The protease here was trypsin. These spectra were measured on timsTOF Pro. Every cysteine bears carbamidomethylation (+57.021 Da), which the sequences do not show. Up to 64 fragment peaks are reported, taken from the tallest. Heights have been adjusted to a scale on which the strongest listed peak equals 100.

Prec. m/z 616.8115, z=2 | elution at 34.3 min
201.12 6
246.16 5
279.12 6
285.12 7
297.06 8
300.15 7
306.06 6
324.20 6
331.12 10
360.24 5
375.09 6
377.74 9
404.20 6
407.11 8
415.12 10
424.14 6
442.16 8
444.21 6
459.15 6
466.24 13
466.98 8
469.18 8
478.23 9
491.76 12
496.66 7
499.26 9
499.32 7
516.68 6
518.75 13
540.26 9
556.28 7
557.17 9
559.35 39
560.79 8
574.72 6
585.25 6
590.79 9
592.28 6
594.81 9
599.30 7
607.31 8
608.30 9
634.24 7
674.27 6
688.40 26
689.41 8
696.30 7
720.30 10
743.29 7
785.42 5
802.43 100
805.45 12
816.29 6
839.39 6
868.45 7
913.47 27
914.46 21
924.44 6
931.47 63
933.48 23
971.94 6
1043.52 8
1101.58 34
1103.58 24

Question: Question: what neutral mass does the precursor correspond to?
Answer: 1231.608 Da, where the mass equals 2 times (m/z − 1.00728).

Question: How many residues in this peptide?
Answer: Residues: 11.

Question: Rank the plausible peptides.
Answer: MGLENESLLAR 0.99

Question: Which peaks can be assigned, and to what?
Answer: int(SL) (201.12), y2 (246.16), int(GLE) (300.15), int(NES) (331.12), int(NESL) (444.21), y8^2 (466.24), y5 (559.35), parent-NH3^2 (608.30), b6 (674.27), y6 (688.40), b7-H2O (743.29), y7-NH3 (785.42), y7 (802.43), y8-H2O (913.47), y8-NH3 (914.46), y8 (931.47), y10 (1101.58)

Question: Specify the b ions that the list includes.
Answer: b6.

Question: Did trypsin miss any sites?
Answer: No missed cleavages.

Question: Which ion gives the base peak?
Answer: Ion y7 is the peak at m/z 802.43: the last 7 residues (NESLLAR), charge 1+.

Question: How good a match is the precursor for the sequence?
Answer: Theory gives m/z 616.8188; the error is then -11.9 ppm.